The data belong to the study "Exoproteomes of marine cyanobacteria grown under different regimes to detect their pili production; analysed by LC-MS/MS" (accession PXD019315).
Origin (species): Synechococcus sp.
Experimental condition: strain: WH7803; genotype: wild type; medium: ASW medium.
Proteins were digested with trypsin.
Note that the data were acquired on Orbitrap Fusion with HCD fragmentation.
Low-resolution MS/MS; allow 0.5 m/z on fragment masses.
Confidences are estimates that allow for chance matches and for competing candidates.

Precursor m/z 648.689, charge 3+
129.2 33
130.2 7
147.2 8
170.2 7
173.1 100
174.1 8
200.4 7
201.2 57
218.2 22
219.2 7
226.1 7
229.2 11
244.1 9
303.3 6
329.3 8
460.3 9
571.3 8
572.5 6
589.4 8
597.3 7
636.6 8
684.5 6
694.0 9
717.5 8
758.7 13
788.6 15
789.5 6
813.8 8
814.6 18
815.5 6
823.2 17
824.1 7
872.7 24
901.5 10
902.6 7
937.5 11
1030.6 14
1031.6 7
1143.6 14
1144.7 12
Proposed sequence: SLVEEDKLELAKELEAK 0.99
Monoisotopic mass: 1943.0463 Da; Bond coverage: 14 of 16; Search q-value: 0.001; Neutral mass: 1943.045 Da; Order taken from the database: S1-L2, L14-E15
Assignments:
y1: 147.2
y2: 218.2
y4: 460.3
y5: 589.4
y6: 717.5
y7: 788.6
y8: 901.5
y9: 1030.6
y10: 1143.6
y11^2+: 636.6
y12^2+: 694.0
y13^2+: 758.7
y14^2+: 823.2
y15^2+: 872.7
b2: 201.2
y1-H2O: 129.2
y3-H2O: 329.3
y5-H2O: 571.3
a2: 173.1
y7 isotope: 789.5
y8 isotope: 902.6
y9 isotope: 1031.6
y10 isotope: 1144.7